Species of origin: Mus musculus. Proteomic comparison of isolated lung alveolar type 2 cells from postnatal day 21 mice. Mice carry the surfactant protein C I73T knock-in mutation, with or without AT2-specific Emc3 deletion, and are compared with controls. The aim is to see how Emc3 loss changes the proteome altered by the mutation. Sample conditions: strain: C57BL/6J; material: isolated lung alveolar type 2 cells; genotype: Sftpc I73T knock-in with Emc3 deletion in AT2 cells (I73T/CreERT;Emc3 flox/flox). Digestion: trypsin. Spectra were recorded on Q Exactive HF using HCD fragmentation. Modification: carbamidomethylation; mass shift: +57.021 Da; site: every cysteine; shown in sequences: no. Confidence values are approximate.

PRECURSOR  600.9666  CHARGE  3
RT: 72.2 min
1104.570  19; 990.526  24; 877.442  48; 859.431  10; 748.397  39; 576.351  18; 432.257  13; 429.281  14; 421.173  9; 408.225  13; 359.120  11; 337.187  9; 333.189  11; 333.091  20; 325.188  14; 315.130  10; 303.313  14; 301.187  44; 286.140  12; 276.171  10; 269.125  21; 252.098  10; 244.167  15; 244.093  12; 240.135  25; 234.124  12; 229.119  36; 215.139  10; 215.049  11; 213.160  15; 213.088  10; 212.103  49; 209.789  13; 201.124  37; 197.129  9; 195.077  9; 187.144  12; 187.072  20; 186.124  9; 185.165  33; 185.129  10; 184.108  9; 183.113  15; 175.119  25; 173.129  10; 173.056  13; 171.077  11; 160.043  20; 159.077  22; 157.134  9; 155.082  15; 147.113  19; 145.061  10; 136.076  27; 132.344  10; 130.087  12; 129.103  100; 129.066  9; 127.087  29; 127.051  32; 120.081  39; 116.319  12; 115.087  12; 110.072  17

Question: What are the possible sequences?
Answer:
1. GDLDAAGPNLEGDFKGPK - 99%

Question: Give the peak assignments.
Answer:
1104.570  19 [y10]; 990.526  24 [y9]; 877.442  48 [y8]; 859.431  10 [y8-H2O]; 748.397  39 [y7]; 576.351  18 [y5]; 432.257  13 [?]; 429.281  14 [y4]; 421.173  9 [?]; 408.225  13 [?]; 359.120  11 [?]; 337.187  9 [y6-H2O²⁺]; 333.189  11 [?]; 333.091  20 [?]; 325.188  14 [internal PNL]; 315.130  10 [internal DAAG]; 303.313  14 [?]; 301.187  44 [y3]; 286.140  12 [b3]; 276.171  10 [?]; 269.125  21 [internal GPN]; 252.098  10 [?]; 244.167  15 [y2]; 244.093  12 [?]; 240.135  25 [?]; 234.124  12 [?]; 229.119  36 [?]; 215.139  10 [?]; 215.049  11 [?]; 213.160  15 [?]; 213.088  10 [?]; 212.103  49 [?]; 209.789  13 [?]; 201.124  37 [?]; 197.129  9 [?]; 195.077  9 [?]; 187.144  12 [?]; 187.072  20 [?]; 186.124  9 [?]; 185.165  33 [?]; 185.129  10 [?]; 184.108  9 [?]; 183.113  15 [?]; 175.119  25 [?]; 173.129  10 [?]; 173.056  13 [b2]; 171.077  11 [?]; 160.043  20 [?]; 159.077  22 [?]; 157.134  9 [?]; 155.082  15 [?]; 147.113  19 [y1]; 145.061  10 [a2]; 136.076  27 [?]; 132.344  10 [?]; 130.087  12 [y1-NH3]; 129.103  100 [y1-H2O]; 129.066  9 [?]; 127.087  29 [?]; 127.051  32 [?]; 120.081  39 [immonium F]; 116.319  12 [?]; 115.087  12 [?]; 110.072  17 [?]

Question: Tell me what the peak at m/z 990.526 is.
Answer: You are looking at y9 at m/z 990.526, which corresponds to the last 9 residues (LEGDFKGPK), charge 1+.